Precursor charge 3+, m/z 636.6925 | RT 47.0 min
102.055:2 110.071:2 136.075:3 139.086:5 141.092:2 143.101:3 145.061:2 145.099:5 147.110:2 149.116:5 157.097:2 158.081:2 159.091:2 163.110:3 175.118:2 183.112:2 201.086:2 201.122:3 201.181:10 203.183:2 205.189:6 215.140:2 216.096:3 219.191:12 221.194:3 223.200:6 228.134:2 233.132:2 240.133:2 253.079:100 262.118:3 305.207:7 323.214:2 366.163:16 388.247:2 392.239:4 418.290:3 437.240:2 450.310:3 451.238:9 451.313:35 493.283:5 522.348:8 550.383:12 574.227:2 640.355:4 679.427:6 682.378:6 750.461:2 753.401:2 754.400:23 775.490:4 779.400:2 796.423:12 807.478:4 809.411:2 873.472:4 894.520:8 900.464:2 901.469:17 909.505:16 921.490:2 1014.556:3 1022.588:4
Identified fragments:
451.31 y1 +K[iTRAQ8plex]
550.38 y2 +V
679.43 y3 +E
750.46 y4 +A
807.48 y5 +G
894.52 y6 +S
392.24 b1 +[iTRAQ8plex]-S
493.28 b2 +T
640.36 b3 +F
754.40 b4 +N
901.47 b5 +F
1014.56 b6 +L
873.47 a5
216.10 internal SGA
102.06 imm. E
First choice: [iTRAQ8plex]-STFNFLSGAEVK[iTRAQ8plex], confident, 99%
Modified residues: an iTRAQ 8-plex tag on the N-terminus and an iTRAQ 8-plex tag on K12
Calculated mass: 1907.0614 Da
Precursor error: -3.0 ppm
Matched intensity: 30%
Bonds covered: 11 of 11
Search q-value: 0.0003
From protein: Protein mesh (C7M84_003489, A0A423TMW9)
Protein positions: 913-924
Species: Penaeus vannamei
Observed mass: 1907.056 Da
Residues the ladder does not order: none

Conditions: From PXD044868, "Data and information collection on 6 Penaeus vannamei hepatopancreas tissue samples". The sample was sourced from Penaeus vannamei. Recorded for this sample: material: hepatopancreas; treatment: white spot syndrome virus infection; time: 12 h post infection. Protein cleavage by trypsin. Instrument: Q Exactive HF.